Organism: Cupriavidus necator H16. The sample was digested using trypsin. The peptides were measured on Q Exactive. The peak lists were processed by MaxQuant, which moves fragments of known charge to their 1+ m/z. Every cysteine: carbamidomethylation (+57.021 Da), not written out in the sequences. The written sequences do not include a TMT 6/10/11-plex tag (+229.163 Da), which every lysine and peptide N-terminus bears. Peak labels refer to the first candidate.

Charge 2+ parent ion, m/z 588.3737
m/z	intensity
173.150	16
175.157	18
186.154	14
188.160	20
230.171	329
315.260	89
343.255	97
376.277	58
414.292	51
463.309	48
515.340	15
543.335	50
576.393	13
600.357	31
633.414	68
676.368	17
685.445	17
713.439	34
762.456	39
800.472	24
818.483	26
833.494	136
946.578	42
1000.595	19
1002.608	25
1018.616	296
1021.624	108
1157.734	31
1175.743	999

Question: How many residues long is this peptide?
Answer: Its length is 7 residues.

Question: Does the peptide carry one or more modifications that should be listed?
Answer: No, none.

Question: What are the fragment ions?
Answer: parent 1175.743 | intact tag 230.171 | y6 833.494 | b1 343.255 | a1 315.260 | y4 633.414 | y1 376.277 | b2 414.292 | b3 543.335 | y2 463.309 | y5 762.456 | b5 713.439 | b4 600.357 | b6 800.472 | a5 685.445 | a3 515.340 | y3 576.393

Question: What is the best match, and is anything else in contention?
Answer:
* IAEGLSK, probability 99%

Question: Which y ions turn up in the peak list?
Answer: y1, y2, y3, y4, y5 and y6.

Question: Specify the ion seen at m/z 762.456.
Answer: The annotation at m/z 762.456 is y5, which stands for the last 5 residues (EGLSK), charge 1+.

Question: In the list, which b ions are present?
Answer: b1, b2, b3, b4, b5 and b6.

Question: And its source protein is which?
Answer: DNA starvation/stationary phase protection protein (H16_A3108, Q0K738), residues 21 to 27.